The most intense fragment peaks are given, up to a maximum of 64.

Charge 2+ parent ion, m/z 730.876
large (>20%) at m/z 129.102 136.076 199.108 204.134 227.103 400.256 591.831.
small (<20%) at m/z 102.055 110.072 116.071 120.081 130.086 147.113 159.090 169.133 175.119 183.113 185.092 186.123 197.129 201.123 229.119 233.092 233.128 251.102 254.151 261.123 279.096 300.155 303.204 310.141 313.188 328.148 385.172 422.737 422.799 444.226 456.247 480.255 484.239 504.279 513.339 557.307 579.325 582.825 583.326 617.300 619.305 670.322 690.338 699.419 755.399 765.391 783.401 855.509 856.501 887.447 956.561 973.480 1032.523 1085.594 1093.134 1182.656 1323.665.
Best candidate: YDPETGVWIPVGK [confident]
Bond coverage: 10 of 12
Protein: LOW QUALITY PROTEIN: twitchin-like (LOC103512392, A0A3Q0IZK0)
Organism: Diaphorina citri
Measured neutral mass: 1459.737 Da
Interpreted peaks: 102.055 is E immonium, 129.102 is y1-H2O, 130.086 is y1-NH3, 136.076 is Y immonium, 147.113 is y1, 159.090 is W immonium, 169.133 is internal PV-CO, 186.123 is y2-H2O, 197.129 is internal PV, 199.108 is internal PE-CO, 204.134 is y2, 227.103 is internal PE, 251.102 is a2, 254.151 is internal PVG, 279.096 is b2, 303.204 is y3, 310.141 is internal PET-H2O, 328.148 is internal PET, 385.172 is internal PETG, 400.256 is y4, 444.226 is internal TGVW, 484.239 is internal PETGV, 513.339 is y5, 582.825 is y11-H2O++, 583.326 is y11-H2O++ isotope, 591.831 is y11++, 670.322 is internal PETGVW, 699.419 is y6, 855.509 is y8, 956.561 is y9, 1085.594 is y10, 1182.656 is y11

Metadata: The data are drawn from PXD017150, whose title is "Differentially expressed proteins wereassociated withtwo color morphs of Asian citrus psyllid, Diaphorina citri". Species of origin: Diaphorina citri. Proteolytic enzyme: trypsin. The instrument used was Q Exactive.